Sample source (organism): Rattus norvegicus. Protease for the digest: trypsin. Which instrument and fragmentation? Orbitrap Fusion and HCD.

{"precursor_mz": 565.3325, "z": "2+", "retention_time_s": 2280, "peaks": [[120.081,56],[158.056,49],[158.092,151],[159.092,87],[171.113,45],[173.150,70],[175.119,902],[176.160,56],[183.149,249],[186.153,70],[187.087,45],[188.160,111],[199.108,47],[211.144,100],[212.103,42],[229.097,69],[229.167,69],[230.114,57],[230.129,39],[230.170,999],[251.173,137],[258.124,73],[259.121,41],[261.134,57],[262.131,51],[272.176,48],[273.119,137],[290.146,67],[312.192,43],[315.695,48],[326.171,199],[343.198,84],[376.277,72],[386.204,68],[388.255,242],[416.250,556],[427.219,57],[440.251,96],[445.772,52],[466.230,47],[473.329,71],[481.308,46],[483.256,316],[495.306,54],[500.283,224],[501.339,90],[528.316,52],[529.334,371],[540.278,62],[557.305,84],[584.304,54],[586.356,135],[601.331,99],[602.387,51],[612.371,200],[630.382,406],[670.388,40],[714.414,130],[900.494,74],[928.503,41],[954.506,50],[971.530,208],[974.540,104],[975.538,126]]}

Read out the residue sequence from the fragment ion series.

The precursor at m/z 565.3325, charge 2+, has a neutral mass of 1128.650 Da.

Beginning at water plus a proton (19.018), read the y ions from the C-terminus:
y1 175.119: +156.101 = R
y2 290.146: +115.027 = D
y4 500.283: +210.137 = a gap (could be L/I + P, in either order)
y5 601.331: +101.048 = T
y6 714.414: +113.083 = L/I
Intact peptide (MH+) less the final y ion: 415.24 = W with the terminal +229.16

In the b series, reading runs from the N-terminus and begins at a proton (1.007):
b1 416.250: +415.243 = W with the terminal +229.16
b2 529.334: +113.084 = L/I
b3 630.382: +101.048 = T

What the steps support is (tmt)-WLT<gap 210.137>DR; they leave the rest open. Leu and Ile weigh the same, so both are written L.

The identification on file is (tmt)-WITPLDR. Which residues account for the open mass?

Gap 210.137 -> PL (210.137)
Peptide mass: 1128.649 Da (calculated).

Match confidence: 98%
Peak assignments:
158.092 → y1-NH3
159.092 → Imm-W
171.113 → TP-CO internal
175.119 → y1
183.149 → PL-CO internal
199.108 → TP internal
211.144 → PL internal
230.170 → cleaved tag
273.119 → y2-NH3
290.146 → y2
312.192 → ITP internal
326.171 → PLD internal
386.204 → y3-NH3
388.255 → a1
416.250 → b1
427.219 → TPLD internal
483.256 → y4-NH3
500.283 → y4
501.339 → a2
529.334 → b2
584.304 → y5-NH3
601.331 → y5
602.387 → a3
612.371 → b3-H2O
630.382 → b3
714.414 → y6